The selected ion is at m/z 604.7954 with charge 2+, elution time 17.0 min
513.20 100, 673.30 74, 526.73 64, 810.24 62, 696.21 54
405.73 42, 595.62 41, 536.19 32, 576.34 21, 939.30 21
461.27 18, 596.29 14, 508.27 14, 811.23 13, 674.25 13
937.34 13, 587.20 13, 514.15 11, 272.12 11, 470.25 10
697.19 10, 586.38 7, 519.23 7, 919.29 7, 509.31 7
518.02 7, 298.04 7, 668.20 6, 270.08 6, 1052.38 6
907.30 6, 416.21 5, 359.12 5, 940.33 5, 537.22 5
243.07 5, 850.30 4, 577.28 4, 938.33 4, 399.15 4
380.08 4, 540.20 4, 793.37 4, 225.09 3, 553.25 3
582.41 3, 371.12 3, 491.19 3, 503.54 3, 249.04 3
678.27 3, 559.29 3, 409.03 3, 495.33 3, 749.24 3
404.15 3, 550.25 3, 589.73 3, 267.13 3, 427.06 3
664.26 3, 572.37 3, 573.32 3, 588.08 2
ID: GVLEHC[+57.0215]PGSPR
P(correct): 0.99
Molecular formula: C50H81N17O16S
Calculated mass: 1207.5768 Da
Precursor error: -0.4 ppm
Observed mass: 1207.576 Da
Order not fixed by the main ion series: P10-R11
Ion assignments:
513.20 100 <y5>, 673.30 74 <y6>, 526.73 64 <y9^2>, 810.24 62 <y7>, 696.21 54 <b6>
405.73 42 <y7^2>, 595.62 41 <p-H2O^2>, 536.19 32 <b5>, 576.34 21 <y10^2>, 939.30 21 <y8>
461.27 18 <y8-H2O^2>, 596.29 14 <?>, 508.27 14 <a5>, 811.23 13 <y7 iso1>, 674.25 13 <y6 iso1>
937.34 13 <b9>, 587.20 13 <?>, 514.15 11 <y5 iso1>, 272.12 11 <y2>, 470.25 10 <y8^2>
697.19 10 <b6 iso1>, 586.38 7 <?>, 519.23 7 <?>, 919.29 7 <b9-H2O>, 509.31 7 <?>
518.02 7 <?>, 298.04 7 <?>, 668.20 6 <a6>, 270.08 6 <b3>, 1052.38 6 <y9>
907.30 6 <?>, 416.21 5 <y4>, 359.12 5 <y3>, 940.33 5 <y8 iso1>, 537.22 5 <b5 iso1>
243.07 5 <?>, 850.30 4 <b8>, 577.28 4 <?>, 938.33 4 <b9 iso1>, 399.15 4 <?>
380.08 4 <?>, 540.20 4 <?>, 793.37 4 <b7>, 225.09 3 <?>, 553.25 3 <?>
582.41 3 <?>, 371.12 3 <a4>, 491.19 3 <?>, 503.54 3 <?>, 249.04 3 <?>
678.27 3 <b6-H2O>, 559.29 3 <?>, 409.03 3 <?>, 495.33 3 <?>, 749.24 3 <?>
404.15 3 <?>, 550.25 3 <?>, 589.73 3 <?>, 267.13 3 <?>, 427.06 3 <?>
664.26 3 <?>, 572.37 3 <?>, 573.32 3 <?>, 588.08 2 <?>

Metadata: Recorded for this sample: run type: standard; material: synthetic tryptic peptide pool. Fragment spectra were generated by CID and measured on Orbitrap Fusion ETD. The fragment scans are low resolution (about ±0.5 m/z). Sample: chemically synthesised peptides.